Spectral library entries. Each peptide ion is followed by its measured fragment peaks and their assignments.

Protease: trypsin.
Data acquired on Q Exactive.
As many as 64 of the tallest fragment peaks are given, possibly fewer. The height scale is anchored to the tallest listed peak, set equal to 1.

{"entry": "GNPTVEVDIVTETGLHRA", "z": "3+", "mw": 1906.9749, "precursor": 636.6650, "mz": [120.08,127.05,129.10,136.08,141.10,143.12,155.05,159.08,169.10,171.11,172.07,173.13,175.12,181.10,183.11,183.15,185.09,185.16,187.07,199.11,200.14,201.12,203.07,209.11,211.11,213.09,215.14,223.11,229.12,231.10,243.13,246.16,280.17,302.10,318.09,326.13,328.19,330.17,335.13,344.14,356.17,372.18,383.21,411.23,427.22,443.22,457.23,526.29,545.31,553.32,556.30,601.38,641.31,654.37,754.40,755.44,783.41,812.47,844.39,884.46,983.53,1096.61,1160.68,1211.64], "intensity": [0.342,0.324,0.772,0.442,0.138,0.156,0.215,0.114,0.157,0.402,0.214,0.311,0.225,0.390,0.316,0.171,0.113,0.138,0.114,0.352,0.150,0.816,0.150,0.122,0.145,0.151,0.286,0.171,0.520,0.180,0.334,0.147,0.200,0.143,0.337,0.179,0.179,0.120,0.266,0.342,0.210,0.124,0.264,0.121,0.315,0.128,0.133,0.118,0.212,0.417,0.147,0.122,0.503,0.641,0.166,0.169,0.384,0.149,0.442,1.000,0.495,0.129,0.133,0.229], "annotation": ["","","","","","","b2-NH3","","","","b2","","","","","","","","","","","","","","","","","","","","","y2","","","","internal-EVD-H2O","internal-VEV","internal-TVE","","internal-EVD","","","y3","","internal-PTVE","internal-VEVD","internal-EVDI","internal-PTVEV","","y5","","","internal-PTVEVD","y6","","","y7","","","y8","y9","y10","","y11"]}
Certainty: 99%

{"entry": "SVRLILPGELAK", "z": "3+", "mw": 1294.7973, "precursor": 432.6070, "mz": [120.08,127.09,129.10,130.07,130.09,136.06,136.08,141.10,143.12,147.11,155.08,159.09,159.11,166.09,171.11,175.12,186.12,187.07,187.11,188.07,199.18,200.14,201.12,205.10,208.95,210.95,214.12,218.15,218.59,226.12,227.18,242.19,243.13,244.13,245.08,256.13,262.12,263.14,271.19,284.12,300.15,307.68,326.18,327.20,327.74,331.23,343.21,355.16,355.28,357.22,369.22,397.21,428.30,440.25,455.31,456.29,468.25,517.30,541.38,568.39,569.38,614.35,654.47,682.46], "intensity": [1.000,0.064,0.990,0.064,0.133,0.103,0.372,0.098,0.080,0.177,0.219,0.100,0.113,0.087,0.118,0.096,0.128,0.071,0.102,0.132,0.089,0.077,0.301,0.091,0.156,0.235,0.104,0.159,0.069,0.103,0.067,0.069,0.073,0.064,0.084,0.069,0.108,0.128,0.426,0.632,0.172,0.226,0.074,0.072,0.066,0.139,0.475,0.070,0.107,0.075,0.131,0.289,0.177,0.137,0.066,0.542,0.162,0.245,0.590,0.073,0.892,0.577,0.186,0.169], "annotation": ["","","y1-H2O","","y1-NH3","","","","","y1","","","a2","","","","","","b2","","","y2-H2O","y2-NH3","","","","","y2","","","","","","","","","","","","internal-PGE","internal-GEL","y6++","b3-NH3","","","y3","b3","","","","","internal-LPGE","a4","","","b4","internal-PGELA","y5","a5","","b5","y6","a6","b6"]}
Certainty: 99%